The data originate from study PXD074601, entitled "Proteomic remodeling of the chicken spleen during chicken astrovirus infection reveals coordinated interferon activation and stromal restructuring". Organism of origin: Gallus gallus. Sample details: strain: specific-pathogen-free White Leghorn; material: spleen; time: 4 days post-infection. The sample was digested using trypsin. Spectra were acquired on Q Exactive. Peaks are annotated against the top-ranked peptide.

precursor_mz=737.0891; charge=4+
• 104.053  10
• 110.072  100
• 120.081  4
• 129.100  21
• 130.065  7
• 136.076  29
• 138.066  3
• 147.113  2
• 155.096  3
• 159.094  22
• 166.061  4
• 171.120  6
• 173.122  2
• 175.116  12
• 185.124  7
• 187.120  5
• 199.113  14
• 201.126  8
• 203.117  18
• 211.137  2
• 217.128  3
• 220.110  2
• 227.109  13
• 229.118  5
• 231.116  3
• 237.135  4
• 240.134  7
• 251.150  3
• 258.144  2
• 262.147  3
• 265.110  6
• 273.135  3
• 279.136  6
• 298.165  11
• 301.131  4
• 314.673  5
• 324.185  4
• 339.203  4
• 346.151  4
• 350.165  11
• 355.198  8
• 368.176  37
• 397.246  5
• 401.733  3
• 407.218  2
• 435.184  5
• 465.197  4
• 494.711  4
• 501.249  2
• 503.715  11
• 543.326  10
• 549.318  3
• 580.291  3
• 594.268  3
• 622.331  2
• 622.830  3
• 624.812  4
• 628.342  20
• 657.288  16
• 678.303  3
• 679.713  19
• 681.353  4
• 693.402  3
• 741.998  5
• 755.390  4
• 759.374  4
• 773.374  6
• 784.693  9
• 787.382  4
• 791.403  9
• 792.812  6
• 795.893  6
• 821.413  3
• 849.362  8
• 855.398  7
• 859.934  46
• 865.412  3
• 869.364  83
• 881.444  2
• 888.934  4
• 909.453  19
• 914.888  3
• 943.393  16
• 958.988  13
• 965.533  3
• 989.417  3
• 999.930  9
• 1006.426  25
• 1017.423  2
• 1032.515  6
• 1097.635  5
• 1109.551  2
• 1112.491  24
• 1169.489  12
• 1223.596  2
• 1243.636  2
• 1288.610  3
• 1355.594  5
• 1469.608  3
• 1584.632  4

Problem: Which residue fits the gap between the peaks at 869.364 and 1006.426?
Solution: Gap: 137.062 | Match: histidine (H) | Residue mass: 137.059

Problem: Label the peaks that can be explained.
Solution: y1 175.12, y2 262.15, y5 657.29, y7 869.36, y7²⁺ 435.18, y8 1006.43, y8²⁺ 503.72, y9 1169.49, y11 1469.61, y12 1584.63, y12²⁺ 792.81, y13²⁺ 849.36, y14²⁺ 914.89, y15²⁺ 943.39, y16²⁺ 999.93, y18²⁺ 1112.49, y18³⁺ 742.00, y19³⁺ 784.69, b2 231.12, b3 368.18, b5 594.27, b11²⁺ 624.81, b12²⁺ 681.35, b14²⁺ 795.89, b15²⁺ 888.93, y8-H2O²⁺ 494.71, b3-H2O 350.17, b14-NH3²⁺ 787.38, a2 203.12, int. ID 229.12, int. VH 237.14, int. EK-H2O 240.13, int. EK 258.14, int. NW-CO 273.14, int. NW 301.13, int. PQL 339.20, int. PEK 355.20, Imm-M 104.05, Imm-H 110.07, Imm-F 120.08, Imm-Y 136.08, Imm-W 159.09

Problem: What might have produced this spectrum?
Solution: MVHPEKPQLGMIDNWYHPDC[Methylthio]FVSR
Confidence: almost certain
Other possibilities: -

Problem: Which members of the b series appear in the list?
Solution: b2, b3, b5, b11, b12, b14 and b15.

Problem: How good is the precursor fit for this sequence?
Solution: Computed m/z 737.0893, giving -0.3 ppm error.